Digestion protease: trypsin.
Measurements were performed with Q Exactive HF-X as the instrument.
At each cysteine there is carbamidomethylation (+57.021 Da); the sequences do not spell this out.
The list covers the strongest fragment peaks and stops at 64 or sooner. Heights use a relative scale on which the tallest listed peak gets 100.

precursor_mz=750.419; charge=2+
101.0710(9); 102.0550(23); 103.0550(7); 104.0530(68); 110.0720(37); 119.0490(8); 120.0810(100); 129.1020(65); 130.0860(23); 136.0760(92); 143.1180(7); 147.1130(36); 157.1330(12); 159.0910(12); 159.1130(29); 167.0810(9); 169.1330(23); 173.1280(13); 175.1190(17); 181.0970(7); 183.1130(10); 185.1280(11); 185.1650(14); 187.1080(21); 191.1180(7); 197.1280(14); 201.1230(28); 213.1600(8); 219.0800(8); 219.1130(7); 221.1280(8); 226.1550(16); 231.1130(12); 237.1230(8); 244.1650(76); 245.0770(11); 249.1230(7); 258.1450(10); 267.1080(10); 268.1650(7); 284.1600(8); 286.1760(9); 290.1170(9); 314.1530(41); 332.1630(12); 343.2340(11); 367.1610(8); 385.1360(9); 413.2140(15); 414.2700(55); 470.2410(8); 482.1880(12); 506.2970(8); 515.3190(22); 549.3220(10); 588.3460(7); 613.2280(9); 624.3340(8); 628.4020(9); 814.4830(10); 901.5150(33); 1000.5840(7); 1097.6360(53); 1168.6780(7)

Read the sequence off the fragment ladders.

The precursor m/z of 750.419 at charge 2+ translates to a neutral mass of 1498.823 Da.

y ions, from the C-terminus, starting at water plus a proton (19.018):
y1 147.1130: +128.0952 = K
y(n) 414.2700: +267.1570 = an unread stretch
y(n) 515.3190: +101.0490 = T
y(n) 628.4020: +113.0830 = L/I
y(n) 814.4830: +186.0810 = W
y(n) 901.5150: +87.0320 = S
y(n) 1000.5840: +99.0690 = V
y(n) 1097.6360: +97.0520 = P
y(n) 1168.6780: +71.0420 = A
Whole peptide (MH+) minus the last y ion: 331.15 = an unread stretch

b series, N-terminal end first, starting from the mass of a proton (1.007):
b2 201.1230: +200.1157 = a gap that fits L/I + S, or T + V (order open)
b3 332.1630: +131.0400 = M

What the steps support is <gap 200.1157>MAPVSWLT<gap 267.1570>K; they leave the rest open. Read L as L or I.

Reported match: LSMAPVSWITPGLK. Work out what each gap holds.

200.1157: LS, 200.116 by calculation
267.1570: PGL, 267.158 by calculation
Peptide mass: 1498.822 Da (calculated).

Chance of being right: 99%
Fragment assignments:
104.0530 imm. M
129.1020 y1-H2O
130.0860 y1-NH3
147.1130 y1
159.0910 imm. W
173.1280 a2
183.1130 b2-H2O
201.1230 b2
268.1650 internal APV
284.1600 internal PVS
290.1170 internal SMA
314.1530 b3-H2O
332.1630 b3
414.2700 y4
470.2410 internal PVSW
515.3190 y5
549.3220 y10++
628.4020 y6
814.4830 y7
901.5150 y8
1000.5840 y9
1097.6360 y10
1168.6780 y11